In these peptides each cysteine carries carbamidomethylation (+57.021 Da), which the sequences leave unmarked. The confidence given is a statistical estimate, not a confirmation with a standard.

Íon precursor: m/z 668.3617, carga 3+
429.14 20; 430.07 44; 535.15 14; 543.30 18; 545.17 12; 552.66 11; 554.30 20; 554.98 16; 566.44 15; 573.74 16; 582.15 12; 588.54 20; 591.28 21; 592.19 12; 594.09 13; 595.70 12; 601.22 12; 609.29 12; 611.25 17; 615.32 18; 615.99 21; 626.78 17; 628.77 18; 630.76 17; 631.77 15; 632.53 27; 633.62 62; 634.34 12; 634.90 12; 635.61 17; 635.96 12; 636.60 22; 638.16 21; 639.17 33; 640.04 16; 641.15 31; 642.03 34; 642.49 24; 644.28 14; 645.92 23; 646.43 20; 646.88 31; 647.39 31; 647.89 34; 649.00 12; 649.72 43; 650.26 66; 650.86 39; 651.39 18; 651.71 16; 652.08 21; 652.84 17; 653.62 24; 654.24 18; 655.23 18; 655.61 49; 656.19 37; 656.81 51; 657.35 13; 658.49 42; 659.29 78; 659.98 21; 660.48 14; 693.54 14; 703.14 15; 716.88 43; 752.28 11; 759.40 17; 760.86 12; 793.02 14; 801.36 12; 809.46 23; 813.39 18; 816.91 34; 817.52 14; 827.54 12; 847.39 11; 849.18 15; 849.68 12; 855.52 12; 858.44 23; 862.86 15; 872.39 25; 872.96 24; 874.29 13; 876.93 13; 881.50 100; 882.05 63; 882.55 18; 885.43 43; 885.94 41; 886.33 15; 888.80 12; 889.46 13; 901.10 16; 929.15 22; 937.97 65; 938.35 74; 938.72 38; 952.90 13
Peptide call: KIESLTAEIEELRGAESK (prob. 99%)
Matched intensity: 15%; Backbone bonds with an ion: 8 of 17; Order taken from the database: S4-L5, T6-E8, I9-E10, E11-L12, R13-E16, S17-K18
Assignments: y(10)^2+ 566.44 | y(6) 647.39 | y(13)^2+ 716.88 | y(15)^2+ 816.91 | y(16)^2+ 881.50 | b(16)^2+ 885.43 | y(8) 889.46 | b(17)^2+ or y(17)-18^2+ 929.15 | y(17)^2+ 938.35

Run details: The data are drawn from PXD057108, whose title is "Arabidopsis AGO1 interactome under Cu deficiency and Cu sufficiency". Source organism: Arabidopsis thaliana. Seedlings grown 12 days on Cu-sufficient or Cu-deficient plates; TST-AGO1 complexes purified on Strep-Tactin XT; short SDS-PAGE, in-gel trypsin digestion, C18 desalting; nanoLC C18 60 min gradient, Orbitrap Fusion positive DDA Top50 with CID ion-trap MS/MS. Experimental condition: strain: Col-0; material: seedlings; time: 12 days growth; extract: Strep-Tactin affinity purification of TST-AGO1 complexes. The proteins were cleaved with trypsin. Fragment spectra were generated by CID and measured on Orbitrap Fusion. Fragment tolerance: 0.5 m/z.